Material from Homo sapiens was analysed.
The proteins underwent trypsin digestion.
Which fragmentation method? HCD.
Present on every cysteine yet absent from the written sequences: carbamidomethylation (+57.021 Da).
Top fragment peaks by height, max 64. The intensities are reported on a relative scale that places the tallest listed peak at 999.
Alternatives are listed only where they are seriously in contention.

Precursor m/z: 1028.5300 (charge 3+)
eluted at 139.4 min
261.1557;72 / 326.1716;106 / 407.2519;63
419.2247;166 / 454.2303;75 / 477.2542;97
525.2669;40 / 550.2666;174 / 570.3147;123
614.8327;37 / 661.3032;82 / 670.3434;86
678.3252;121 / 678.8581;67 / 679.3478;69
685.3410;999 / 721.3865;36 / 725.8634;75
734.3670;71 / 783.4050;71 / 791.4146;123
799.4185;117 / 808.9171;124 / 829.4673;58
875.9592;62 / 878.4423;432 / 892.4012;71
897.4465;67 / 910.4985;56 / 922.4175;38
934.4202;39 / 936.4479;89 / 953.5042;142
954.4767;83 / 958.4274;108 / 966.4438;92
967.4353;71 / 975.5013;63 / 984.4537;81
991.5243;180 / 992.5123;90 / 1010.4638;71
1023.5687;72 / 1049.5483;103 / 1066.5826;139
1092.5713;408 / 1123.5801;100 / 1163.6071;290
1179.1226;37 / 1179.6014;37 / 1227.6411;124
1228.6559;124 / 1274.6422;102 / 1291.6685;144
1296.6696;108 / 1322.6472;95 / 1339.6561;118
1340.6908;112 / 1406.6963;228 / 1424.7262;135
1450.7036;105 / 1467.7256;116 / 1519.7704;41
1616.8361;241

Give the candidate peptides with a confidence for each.
RHLYDPK[Carbamyl]LGTDQPLDQATISLQMGTNK
P(correct): 0.99
Close rivals: none

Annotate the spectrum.
261.1557 y2
326.1716 internal PLD
407.2519 b3
419.2247 y4
454.2303 internal DQPL
477.2542 b7(2+)
525.2669 internal PLDQA
550.2666 y5
570.3147 b4
661.3032 y6-NH3
670.3434 b11(2+)
678.3252 y6
685.3410 b5
725.8634 b12-NH3(2+)
734.3670 b12(2+)
791.4146 y7
808.9171 y15(2+)
878.4423 y8
953.5042 b7
991.5243 y9
1049.5483 b8-NH3
1066.5826 b8
1092.5713 y10
1163.6071 y11
1274.6422 y12-NH3
1291.6685 y12
1322.6472 b11-NH3
1339.6561 b11
1406.6963 y13
1450.7036 b12-NH3
1467.7256 b12
1519.7704 y14
1616.8361 y15